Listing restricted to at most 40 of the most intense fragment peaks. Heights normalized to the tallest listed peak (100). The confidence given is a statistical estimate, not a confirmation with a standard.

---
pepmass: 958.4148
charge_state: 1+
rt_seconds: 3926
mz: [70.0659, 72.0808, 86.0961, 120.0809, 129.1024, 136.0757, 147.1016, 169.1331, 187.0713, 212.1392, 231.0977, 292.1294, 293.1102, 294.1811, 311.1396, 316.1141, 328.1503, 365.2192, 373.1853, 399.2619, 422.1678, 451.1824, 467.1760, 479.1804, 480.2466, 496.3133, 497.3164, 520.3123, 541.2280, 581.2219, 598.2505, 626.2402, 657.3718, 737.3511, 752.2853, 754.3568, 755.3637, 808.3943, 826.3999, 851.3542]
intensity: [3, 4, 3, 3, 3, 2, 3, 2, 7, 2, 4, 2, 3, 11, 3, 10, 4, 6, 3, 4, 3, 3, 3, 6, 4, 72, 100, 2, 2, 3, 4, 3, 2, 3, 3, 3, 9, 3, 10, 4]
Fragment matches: {"72.0808": "V immonium", "120.0809": "F immonium", "136.0757": "Y immonium", "187.0713": "b2", "316.1141": "b3", "451.1824": "a4", "479.1804": "b4", "480.2466": "y5", "598.2505": "a5", "626.2402": "b5", "752.2853": "b7-H2O", "851.3542": "b8-H2O"}
Rank 1: GEEYFGSVA (confidence 90%)
PTMs: none; Monoisotopic mass: 957.4080 Da; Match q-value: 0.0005; Precursor neutral mass: 957.408 Da; Stretches of unproven order: G1-E2, G6-A9

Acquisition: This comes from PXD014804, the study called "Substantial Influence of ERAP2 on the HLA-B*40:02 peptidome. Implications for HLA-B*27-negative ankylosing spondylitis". The sample derives from Homo sapiens. Conditions of this sample: strain: HMy2.C1R transfected with HLA-B*40:02; material: B lymphoblastoid cells; extract: HLA class I-bound peptides (W6/32 immunoaffinity, acid elution). Peptides analyzed as is, no protease digest. Note that the data were acquired on Q Exactive with HCD fragmentation.